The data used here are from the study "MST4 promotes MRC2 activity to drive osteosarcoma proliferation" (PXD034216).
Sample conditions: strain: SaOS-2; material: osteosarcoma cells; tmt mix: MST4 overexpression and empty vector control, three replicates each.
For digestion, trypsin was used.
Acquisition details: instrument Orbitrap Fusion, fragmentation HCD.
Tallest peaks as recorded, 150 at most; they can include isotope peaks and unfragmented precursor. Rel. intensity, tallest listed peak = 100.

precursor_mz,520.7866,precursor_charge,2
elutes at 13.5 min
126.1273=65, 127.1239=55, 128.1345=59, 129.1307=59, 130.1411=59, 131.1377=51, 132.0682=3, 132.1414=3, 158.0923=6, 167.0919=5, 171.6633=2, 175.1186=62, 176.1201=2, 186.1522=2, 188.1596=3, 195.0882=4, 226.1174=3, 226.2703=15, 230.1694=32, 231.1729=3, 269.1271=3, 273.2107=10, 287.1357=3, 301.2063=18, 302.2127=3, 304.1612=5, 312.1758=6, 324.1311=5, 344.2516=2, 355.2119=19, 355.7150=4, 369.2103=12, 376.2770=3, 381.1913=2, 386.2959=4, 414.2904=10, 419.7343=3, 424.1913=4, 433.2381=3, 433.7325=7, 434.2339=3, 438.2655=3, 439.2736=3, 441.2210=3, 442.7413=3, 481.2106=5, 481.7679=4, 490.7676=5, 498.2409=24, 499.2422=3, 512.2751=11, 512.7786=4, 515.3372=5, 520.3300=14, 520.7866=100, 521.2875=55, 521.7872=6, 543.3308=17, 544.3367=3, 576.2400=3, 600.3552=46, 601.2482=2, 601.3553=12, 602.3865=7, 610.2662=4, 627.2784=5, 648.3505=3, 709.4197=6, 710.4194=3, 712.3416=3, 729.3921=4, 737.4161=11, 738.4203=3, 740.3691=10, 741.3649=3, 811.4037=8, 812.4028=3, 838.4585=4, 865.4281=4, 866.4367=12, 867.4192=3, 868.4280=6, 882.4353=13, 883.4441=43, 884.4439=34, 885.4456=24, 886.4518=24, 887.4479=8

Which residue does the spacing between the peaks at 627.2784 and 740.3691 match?
A residue mass of 113.0841, that of leucine or isoleucine (L/I), matches the observed gap of 113.0907.

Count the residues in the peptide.
It contains 7 residues.

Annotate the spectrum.
175.1186 → y1+ +R
304.1612 → y2+ +E
441.2210 → y3+ +H
498.2409 → y4+ +G
627.2784 → y5+ +E
740.3691 → y6+ +L
301.2063 → b1+ +(tmt)-A
414.2904 → b2+ +L
543.3308 → b3+ +E
600.3552 → b4+ +G
737.4161 → b5+ +H
369.2103 → b5++
433.7325 → b6++ +E
158.0923 → y1-NH3+
287.1357 → y2-NH3+
424.1913 → y3-NH3+
481.2106 → y4-NH3+
273.2107 → a1+
386.2959 → a2+
515.3372 → a3+
709.4197 → a5+
512.2751 → precursor-NH3++
520.7866 → precursor++
167.0919 → int(GH-CO)
195.0882 → int(GH)
324.1311 → int(EGH)
230.1694 → cleaved tag
126.1273 → tag reporter
127.1239 → tag reporter
128.1345 → tag reporter
129.1307 → tag reporter
130.1411 → tag reporter
131.1377 → tag reporter
132.1414 → tag reporter M+1
176.1201 → y1+ M+1
231.1729 → cleaved tag M+1
302.2127 → b1+ M+1
434.2339 → b6++ M+1
499.2422 → y4+ M+1
512.7786 → precursor-NH3++ M+1
521.2875 → precursor++ M+1
521.7872 → precursor++ M+2
544.3367 → b3+ M+1
601.3553 → b4+ M+1
710.4194 → a5+ M+1
738.4203 → b5+ M+1

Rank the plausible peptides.
(tmt)-ALEGHER - 99%

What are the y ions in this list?
y1, y2, y3, y4, y5 and y6.

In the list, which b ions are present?
b1, b2, b3, b4, b5 and b6.